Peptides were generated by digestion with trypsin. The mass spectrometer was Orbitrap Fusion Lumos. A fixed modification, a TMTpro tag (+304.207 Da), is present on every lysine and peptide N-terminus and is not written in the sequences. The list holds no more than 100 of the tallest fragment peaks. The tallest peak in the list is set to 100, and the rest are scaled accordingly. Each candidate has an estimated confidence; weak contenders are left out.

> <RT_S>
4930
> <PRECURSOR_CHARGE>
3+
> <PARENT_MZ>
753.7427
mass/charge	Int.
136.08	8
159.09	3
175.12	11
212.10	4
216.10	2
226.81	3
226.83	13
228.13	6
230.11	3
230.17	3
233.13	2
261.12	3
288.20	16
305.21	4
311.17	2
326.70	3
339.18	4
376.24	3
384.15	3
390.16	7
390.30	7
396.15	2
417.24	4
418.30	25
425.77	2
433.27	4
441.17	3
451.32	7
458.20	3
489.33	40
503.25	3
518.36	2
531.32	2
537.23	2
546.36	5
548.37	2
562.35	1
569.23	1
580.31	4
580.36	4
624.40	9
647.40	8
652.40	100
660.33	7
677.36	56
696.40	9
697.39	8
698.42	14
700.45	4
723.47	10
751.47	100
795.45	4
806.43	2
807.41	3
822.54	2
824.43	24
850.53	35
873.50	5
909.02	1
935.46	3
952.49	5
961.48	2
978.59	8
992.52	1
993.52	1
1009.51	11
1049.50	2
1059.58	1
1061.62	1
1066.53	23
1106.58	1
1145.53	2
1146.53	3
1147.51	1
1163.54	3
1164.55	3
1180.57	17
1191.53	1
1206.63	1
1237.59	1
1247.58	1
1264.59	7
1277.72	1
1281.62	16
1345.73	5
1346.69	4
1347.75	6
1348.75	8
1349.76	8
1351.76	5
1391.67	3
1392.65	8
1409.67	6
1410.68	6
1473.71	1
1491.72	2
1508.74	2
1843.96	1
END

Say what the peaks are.
y1 +R 175.12, y2 +L 288.20, y3 +E 417.24, y4 +Y 580.31, y5 +P 677.36, y5²⁺ 339.18, y6 +F 824.43, y7 +Q 952.49, y8 +G 1009.51, y9 +G 1066.53, y10 +N 1180.57, y11 +T 1281.62, y12 +Q 1409.67, y13 +V 1508.74, b1 +I 418.30, b2 +A 489.33, b3 +Y 652.40, b4 +V 751.47, b5 +V 850.53, b6 +Q 978.59, y5-NH3 660.33, y7-NH3 935.46, y9-NH3 1049.50, y10-NH3 1163.54, y11-NH3 1264.59, y12-H2O 1391.67, y12-NH3 1392.65, y13-NH3 1491.72, b7-H2O 1061.62, a1 390.30, a3 624.40, a4 723.47, a5 822.54, QT-H2O internal 212.10, TN internal 216.10, VQ internal 228.13, QT internal 230.11, PY-CO internal 233.13, PY internal 261.12, PYE internal 390.16, PYEL internal 503.25, FPYE internal 537.23, Imm-Y 136.08, whole tag 305.21, y10-NH3 13C 1164.55, y12 13C 1410.68

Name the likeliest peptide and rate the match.
IAYVVQTNGGQFPYELR
Match probability: 0.99

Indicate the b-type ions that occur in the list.
b1, b2, b3, b4, b5 and b6.

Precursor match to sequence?
Since the calculated m/z is 753.7413, the error works out to +1.9 ppm.

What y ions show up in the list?
y1, y2, y3, y4, y5, y6, y7, y8, y9, y10, y11, y12 and y13.

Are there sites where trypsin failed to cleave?
None were missed.